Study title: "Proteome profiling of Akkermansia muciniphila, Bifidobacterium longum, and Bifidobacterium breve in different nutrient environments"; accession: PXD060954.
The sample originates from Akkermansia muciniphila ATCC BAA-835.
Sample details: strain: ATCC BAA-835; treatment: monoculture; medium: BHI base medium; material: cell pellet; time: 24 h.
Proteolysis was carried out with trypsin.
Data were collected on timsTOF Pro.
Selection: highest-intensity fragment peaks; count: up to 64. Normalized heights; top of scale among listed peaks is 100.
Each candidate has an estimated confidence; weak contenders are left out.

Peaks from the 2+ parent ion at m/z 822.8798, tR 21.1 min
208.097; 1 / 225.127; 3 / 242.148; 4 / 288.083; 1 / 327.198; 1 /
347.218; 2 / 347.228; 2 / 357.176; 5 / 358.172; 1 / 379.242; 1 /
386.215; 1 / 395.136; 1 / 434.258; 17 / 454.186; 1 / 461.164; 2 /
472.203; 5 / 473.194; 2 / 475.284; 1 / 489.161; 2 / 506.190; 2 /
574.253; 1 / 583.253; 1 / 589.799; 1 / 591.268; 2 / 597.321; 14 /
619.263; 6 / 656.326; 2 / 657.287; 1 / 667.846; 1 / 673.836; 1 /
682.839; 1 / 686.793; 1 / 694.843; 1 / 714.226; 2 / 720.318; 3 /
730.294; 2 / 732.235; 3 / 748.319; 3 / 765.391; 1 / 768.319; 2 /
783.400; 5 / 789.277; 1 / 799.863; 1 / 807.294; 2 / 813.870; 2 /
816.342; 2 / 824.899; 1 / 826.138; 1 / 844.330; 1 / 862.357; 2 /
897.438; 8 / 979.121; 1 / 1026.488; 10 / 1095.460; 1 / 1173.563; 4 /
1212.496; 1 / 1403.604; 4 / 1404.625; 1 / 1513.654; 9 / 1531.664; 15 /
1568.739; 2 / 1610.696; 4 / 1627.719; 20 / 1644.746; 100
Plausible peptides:
1. LQDDFENWYSSLK: 0.99
Calculated mass: 1643.7468 Da
Error: -1.0 ppm
Matched intensity: 74%
Bonds covered: 10 of 12
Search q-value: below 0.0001
From protein: Peptidase M23 (Amuc_0465, B2UNJ1)
Residues: 189-201
Taxon: Akkermansia muciniphila
Observed mass: 1643.745 Da
Residues the ladder does not order: S11-K13
Fragment ions: 225.127: b2-NH3, 242.148: b2, 347.228: y3, 357.176: b3, 434.258: y4, 454.186: b4-H2O, 472.203: b4, 506.190: int. QDDF, 597.321: y5, 619.263: b5, 720.318: a6, 730.294: b6-H2O, 748.319: b6, 765.391: y6-H2O, 783.400: y6, 813.870: precursor-H2O^2, 862.357: b7, 897.438: y7, 1026.488: y8, 1173.563: y9, 1403.604: y11, 1513.654: y12-H2O, 1531.664: y12, 1644.746: precursor